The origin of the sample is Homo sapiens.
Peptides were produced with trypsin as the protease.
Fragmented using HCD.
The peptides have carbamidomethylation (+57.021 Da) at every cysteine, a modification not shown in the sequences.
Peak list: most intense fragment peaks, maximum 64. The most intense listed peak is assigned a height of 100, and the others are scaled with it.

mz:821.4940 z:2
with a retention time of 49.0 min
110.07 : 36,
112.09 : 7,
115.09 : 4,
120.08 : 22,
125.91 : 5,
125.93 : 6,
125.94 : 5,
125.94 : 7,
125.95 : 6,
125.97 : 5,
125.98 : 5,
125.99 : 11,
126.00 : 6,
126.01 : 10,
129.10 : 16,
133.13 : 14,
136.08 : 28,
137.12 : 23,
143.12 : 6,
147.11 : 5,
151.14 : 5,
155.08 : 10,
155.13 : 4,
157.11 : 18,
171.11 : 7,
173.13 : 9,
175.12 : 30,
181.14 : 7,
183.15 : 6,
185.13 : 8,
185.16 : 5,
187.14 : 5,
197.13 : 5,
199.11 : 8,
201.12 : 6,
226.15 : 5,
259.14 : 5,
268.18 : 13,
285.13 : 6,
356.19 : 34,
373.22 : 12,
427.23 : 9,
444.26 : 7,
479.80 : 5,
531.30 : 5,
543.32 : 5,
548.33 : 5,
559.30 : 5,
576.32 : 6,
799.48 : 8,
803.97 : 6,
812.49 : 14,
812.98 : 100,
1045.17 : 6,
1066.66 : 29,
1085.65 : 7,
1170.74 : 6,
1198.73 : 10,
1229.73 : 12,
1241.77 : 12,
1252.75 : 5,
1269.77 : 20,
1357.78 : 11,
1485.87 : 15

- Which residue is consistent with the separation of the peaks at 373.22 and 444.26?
  Measured gap 71.04 versus residue mass 71.04: a match to alanine (A).

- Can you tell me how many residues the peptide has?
  The peptide has 14 residues.

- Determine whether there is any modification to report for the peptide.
  None to report.

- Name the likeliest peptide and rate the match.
  RKQYPISLVLAPTR - firm

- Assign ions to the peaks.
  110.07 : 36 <?>,
112.09 : 7 <R-NH3 immonium>,
115.09 : 4 <?>,
120.08 : 22 <?>,
125.91 : 5 <?>,
125.93 : 6 <?>,
125.94 : 5 <?>,
125.94 : 7 <?>,
125.95 : 6 <?>,
125.97 : 5 <?>,
125.98 : 5 <?>,
125.99 : 11 <?>,
126.00 : 6 <?>,
126.01 : 10 <?>,
129.10 : 16 <?>,
133.13 : 14 <?>,
136.08 : 28 <Y immonium>,
137.12 : 23 <?>,
143.12 : 6 <?>,
147.11 : 5 <?>,
151.14 : 5 <?>,
155.08 : 10 <?>,
155.13 : 4 <?>,
157.11 : 18 <y1-H2O+>,
171.11 : 7 <PT-CO internal>,
173.13 : 9 <IS-CO internal>,
175.12 : 30 <y1+>,
181.14 : 7 <?>,
183.15 : 6 <?>,
185.13 : 8 <LA internal>,
185.16 : 5 <?>,
187.14 : 5 <?>,
197.13 : 5 <?>,
199.11 : 8 <PT internal>,
201.12 : 6 <IS internal>,
226.15 : 5 <?>,
259.14 : 5 <y2-NH3+>,
268.18 : 13 <b2-NH3+>,
285.13 : 6 <?>,
356.19 : 34 <y3-NH3+>,
373.22 : 12 <y3+>,
427.23 : 9 <y4-NH3+>,
444.26 : 7 <y4+>,
479.80 : 5 <?>,
531.30 : 5 <?>,
543.32 : 5 <b9++>,
548.33 : 5 <a4+>,
559.30 : 5 <b4-NH3+>,
576.32 : 6 <b4+>,
799.48 : 8 <?>,
803.97 : 6 <?>,
812.49 : 14 <precursor-H2O++>,
812.98 : 100 <precursor-NH3++>,
1045.17 : 6 <?>,
1066.66 : 29 <y10+>,
1085.65 : 7 <b9+>,
1170.74 : 6 <a10+>,
1198.73 : 10 <b10+>,
1229.73 : 12 <y11+>,
1241.77 : 12 <a11+>,
1252.75 : 5 <b11-NH3+>,
1269.77 : 20 <b11+>,
1357.78 : 11 <y12+>,
1485.87 : 15 <y13+>